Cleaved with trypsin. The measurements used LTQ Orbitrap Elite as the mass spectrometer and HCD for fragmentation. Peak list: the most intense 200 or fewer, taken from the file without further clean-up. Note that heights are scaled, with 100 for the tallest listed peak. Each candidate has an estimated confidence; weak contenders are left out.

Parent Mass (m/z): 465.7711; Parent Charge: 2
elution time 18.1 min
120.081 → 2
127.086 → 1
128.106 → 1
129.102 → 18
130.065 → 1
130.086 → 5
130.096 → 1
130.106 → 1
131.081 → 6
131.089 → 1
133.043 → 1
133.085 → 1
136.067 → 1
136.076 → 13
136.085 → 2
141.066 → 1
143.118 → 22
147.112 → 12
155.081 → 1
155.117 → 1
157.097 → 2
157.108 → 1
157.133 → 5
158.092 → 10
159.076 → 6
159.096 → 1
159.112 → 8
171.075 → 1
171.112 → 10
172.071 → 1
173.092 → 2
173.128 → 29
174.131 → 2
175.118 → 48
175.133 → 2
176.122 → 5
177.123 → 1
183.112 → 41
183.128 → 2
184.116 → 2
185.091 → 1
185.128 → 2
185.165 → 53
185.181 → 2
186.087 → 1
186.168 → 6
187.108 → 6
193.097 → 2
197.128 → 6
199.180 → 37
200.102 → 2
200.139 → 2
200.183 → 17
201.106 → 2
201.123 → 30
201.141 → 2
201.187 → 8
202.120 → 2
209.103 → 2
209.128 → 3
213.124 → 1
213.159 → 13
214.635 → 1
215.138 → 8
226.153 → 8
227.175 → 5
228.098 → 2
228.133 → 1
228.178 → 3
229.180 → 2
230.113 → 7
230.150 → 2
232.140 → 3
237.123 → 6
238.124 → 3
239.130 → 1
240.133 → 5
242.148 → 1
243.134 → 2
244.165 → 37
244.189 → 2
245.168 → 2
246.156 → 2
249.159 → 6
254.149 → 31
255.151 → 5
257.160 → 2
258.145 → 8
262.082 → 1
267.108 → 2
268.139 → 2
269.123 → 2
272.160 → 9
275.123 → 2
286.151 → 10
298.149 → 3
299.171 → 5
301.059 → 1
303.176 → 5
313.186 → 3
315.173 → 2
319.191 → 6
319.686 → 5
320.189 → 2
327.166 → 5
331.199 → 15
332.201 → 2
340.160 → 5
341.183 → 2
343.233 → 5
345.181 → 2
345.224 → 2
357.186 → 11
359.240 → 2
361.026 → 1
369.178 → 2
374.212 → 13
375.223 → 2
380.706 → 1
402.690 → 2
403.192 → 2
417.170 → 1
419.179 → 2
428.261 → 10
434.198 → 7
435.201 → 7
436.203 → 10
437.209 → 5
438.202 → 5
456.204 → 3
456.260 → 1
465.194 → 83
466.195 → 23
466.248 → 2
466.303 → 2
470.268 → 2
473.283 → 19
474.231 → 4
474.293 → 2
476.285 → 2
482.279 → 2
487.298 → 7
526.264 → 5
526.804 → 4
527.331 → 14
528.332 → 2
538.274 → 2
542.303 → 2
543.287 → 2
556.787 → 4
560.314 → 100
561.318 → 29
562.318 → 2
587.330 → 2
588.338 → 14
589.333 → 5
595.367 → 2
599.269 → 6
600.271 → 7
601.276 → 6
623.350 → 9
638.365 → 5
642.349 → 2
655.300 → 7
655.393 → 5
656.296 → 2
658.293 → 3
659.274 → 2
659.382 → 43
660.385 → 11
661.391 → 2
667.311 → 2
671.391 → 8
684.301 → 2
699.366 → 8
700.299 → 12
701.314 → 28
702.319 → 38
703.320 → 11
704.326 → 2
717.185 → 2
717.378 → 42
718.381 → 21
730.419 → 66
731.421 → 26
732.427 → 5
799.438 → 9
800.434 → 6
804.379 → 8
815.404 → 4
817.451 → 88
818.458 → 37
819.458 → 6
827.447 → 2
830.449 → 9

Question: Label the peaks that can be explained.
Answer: 175.118: y1 +R, 303.176: y2 +Q, 374.212: y3 +A, 473.283: y4 +V, 560.314: y5 +S, 659.382: y6 +V, 730.419: y7 +A, 817.451: y8 +S, 201.123: b2 +IS, 272.160: b3 +A, 157.108: y1-H2O, 158.092: y1-NH3, 286.151: y2-NH3, 357.186: y3-NH3, 456.260: y4-NH3, 542.303: y5-H2O, 543.287: y5-NH3, 642.349: y6-NH3, 799.438: y8-H2O, 183.112: b2-H2O, 254.149: b3-H2O, 173.128: a2, 244.165: a3, 131.081: internal SA-CO, 141.066: internal SA-H2O, 143.118: internal AV-CO, 159.076: internal SA, 159.112: internal VS-CO, 171.112: internal AV, 187.108: internal VS, 200.102: internal AQ, 240.133: internal SAV-H2O, 258.145: internal SAV, 299.171: internal VAQ, 159.096: y1-NH3+i, 174.131: a2+i, 176.122: y1+i, 184.116: b2-H2O+i, 245.168: a3+i, 255.151: b3-H2O+i, 561.318: y5+i, 562.318: y5+2i, 660.385: y6+i, 661.391: y6+2i, 731.421: y7+i, 732.427: y7+2i, 800.434: y8-H2O+i, 818.458: y8+i, 819.458: y8+2i

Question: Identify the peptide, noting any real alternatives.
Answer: {"ISAVSVAQR": "confident, 99%"}

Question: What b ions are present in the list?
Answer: b2 and b3.

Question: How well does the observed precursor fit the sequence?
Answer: Referenced to the computed m/z of 465.7720, the error is -1.9 ppm.